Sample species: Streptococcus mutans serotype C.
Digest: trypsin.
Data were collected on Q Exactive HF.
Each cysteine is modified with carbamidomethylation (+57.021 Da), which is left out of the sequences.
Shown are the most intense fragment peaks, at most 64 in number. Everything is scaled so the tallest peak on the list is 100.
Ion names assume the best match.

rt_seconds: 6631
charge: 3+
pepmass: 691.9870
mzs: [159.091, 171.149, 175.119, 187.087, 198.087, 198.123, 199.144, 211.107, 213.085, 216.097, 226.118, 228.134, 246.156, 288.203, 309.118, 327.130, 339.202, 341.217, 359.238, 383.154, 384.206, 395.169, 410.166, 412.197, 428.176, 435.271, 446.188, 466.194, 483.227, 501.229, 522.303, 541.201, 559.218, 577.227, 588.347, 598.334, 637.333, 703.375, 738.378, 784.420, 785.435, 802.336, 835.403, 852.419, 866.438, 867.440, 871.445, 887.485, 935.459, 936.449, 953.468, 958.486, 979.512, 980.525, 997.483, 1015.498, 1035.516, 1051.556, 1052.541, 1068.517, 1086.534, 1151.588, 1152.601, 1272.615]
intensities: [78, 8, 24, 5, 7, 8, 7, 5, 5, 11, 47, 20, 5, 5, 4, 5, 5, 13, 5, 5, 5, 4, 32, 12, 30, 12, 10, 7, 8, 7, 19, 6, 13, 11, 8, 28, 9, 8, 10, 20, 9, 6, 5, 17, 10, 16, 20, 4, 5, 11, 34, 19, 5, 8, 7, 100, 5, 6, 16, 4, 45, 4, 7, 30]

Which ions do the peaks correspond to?
175.119 y1+ +R, 288.203 y2+ +L, 435.271 y3+ +F, 598.334 y4+ +Y, 784.420 y5+ +W, 871.445 y6+ +S, 1015.498 y8+ +GS, 1086.534 y9+ +A, 1272.615 y10+ +W, 446.188 b4+, 577.227 b5+ +M, 802.336 b7+ +PQ, 997.483 y8-H2O+, 1068.517 y9-H2O+, 213.085 b2-H2O+, 327.130 b3-H2O+, 428.176 b4-H2O+, 559.218 b5-H2O+, 198.087 int. TN-H2O, 198.123 int. PQ-CO, 216.097 int. TN, 226.118 int. PQ, 412.197 int. PQW, 159.091 W immonium

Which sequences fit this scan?
ETNTMPQWAGSSWYFLR (prob. 99%)
Probably co-isolated: VQLVGDDFFVTNTDYLAR [z=3] - 228.134 b2+, 246.156 y2+, 341.217 b3+, 359.238 y3+, 522.303 y4+, 637.333 y5+, 738.378 y6+, 852.419 y7+, 953.468 y8+, 1052.541 y9+